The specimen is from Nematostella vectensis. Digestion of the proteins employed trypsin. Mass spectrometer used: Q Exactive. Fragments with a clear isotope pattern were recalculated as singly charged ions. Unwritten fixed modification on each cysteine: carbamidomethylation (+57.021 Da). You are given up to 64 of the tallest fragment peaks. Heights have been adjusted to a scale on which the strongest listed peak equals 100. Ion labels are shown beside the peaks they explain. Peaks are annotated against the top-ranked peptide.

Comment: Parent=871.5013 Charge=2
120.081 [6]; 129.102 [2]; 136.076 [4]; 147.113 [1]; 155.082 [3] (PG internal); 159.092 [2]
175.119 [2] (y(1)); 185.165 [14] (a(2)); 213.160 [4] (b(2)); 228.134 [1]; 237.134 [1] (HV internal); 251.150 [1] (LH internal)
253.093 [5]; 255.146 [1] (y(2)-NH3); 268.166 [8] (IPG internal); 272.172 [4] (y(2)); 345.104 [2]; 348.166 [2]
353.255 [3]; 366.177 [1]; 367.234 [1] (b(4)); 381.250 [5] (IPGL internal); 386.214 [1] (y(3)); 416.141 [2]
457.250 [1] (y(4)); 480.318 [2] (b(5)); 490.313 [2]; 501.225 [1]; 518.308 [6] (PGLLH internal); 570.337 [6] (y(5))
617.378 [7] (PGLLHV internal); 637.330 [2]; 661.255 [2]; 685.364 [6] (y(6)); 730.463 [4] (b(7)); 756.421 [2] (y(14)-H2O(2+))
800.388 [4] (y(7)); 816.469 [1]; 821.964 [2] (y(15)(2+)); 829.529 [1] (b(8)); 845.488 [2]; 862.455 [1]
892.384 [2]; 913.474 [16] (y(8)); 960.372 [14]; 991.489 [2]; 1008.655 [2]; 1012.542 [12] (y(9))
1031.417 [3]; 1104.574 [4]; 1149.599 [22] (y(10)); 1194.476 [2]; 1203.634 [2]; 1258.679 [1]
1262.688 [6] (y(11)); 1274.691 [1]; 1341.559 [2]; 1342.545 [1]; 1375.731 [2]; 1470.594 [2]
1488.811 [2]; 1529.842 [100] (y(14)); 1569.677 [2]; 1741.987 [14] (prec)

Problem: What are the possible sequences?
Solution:
* VIPGLLHVLDDLANPR 0.99

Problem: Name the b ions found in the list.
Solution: b2, b4, b5, b7 and b8.

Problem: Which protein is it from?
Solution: Importin-5 (NEMVEDRAFT_v1g235624, A7SKV7), residues 426 to 441.

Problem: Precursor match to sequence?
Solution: From the calculated m/z, 871.5016, an error of -0.3 ppm follows.

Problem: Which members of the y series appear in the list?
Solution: y1, y2, y3, y4, y5, y6, y7, y8, y9, y10, y11, y14 and y15.